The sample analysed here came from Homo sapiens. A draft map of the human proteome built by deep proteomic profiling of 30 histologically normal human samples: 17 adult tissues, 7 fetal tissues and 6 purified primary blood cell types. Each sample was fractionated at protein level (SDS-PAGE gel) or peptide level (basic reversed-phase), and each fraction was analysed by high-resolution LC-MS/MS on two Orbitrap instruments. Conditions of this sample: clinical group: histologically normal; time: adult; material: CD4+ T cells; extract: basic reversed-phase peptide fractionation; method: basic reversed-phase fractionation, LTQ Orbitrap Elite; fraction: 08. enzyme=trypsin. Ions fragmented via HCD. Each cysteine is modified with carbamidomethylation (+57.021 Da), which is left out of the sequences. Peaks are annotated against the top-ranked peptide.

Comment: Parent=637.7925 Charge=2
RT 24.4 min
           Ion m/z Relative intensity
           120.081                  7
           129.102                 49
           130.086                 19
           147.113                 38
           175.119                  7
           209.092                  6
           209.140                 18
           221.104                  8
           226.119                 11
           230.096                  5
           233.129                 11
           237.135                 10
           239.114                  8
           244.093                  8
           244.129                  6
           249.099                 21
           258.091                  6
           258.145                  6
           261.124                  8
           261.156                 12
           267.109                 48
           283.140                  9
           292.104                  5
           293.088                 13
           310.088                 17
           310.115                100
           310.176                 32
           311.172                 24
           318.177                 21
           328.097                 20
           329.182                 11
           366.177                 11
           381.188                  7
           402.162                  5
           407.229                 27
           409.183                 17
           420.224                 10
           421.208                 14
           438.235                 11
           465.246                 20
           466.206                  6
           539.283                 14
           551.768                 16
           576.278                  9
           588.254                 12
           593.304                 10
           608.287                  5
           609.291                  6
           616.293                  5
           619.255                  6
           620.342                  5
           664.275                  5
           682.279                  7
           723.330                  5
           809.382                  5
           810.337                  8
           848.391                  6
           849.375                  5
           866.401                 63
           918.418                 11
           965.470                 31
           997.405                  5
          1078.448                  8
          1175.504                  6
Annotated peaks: 120.081 [F immonium]; 129.102 [y(1)-H2O]; 130.086 [y(1)-NH3]; 147.113 [y(1)]; 209.140 [int HV-CO]; 237.135 [int HV]; 244.093 [int DQ]; 244.129 [y(2)-NH3]; 258.145 [int VGT]; 261.156 [y(2)]; 292.104 [b(2)-H2O]; 310.115 [b(2)]; 318.177 [y(3)]; 381.188 [a(3)]; 402.162 [int GTDQ]; 409.183 [b(3)]; 465.246 [y(4)]; 466.206 [b(4)]; 551.768 [y(10)²⁺]; 576.278 [y(5)-NH3]; 593.304 [y(5)]; 664.275 [b(6)-H2O]; 682.279 [b(6)]; 809.382 [y(7)]; 810.337 [b(7)]; 848.391 [y(8)-H2O]; 849.375 [y(8)-NH3]; 866.401 [y(8)]; 965.470 [y(9)]; 997.405 [b(9)-NH3]
Top candidate: (carb)-EHVGTDQFGNK
Assignment confidence: near certain, 99%
Other contenders: nothing close
PTMs: carbamylation on the N-terminus
Theoretical neutral mass: 1273.5687 Da
Precursor mass error: +1.3 ppm
Matched intensity: 55%
Source protein: NADH dehydrogenase [ubiquinone] 1 alpha subcomplex assembly factor 2 (NDUFAF2, Q8N183)
Residues: 21-31
Order taken from the database: T5-D6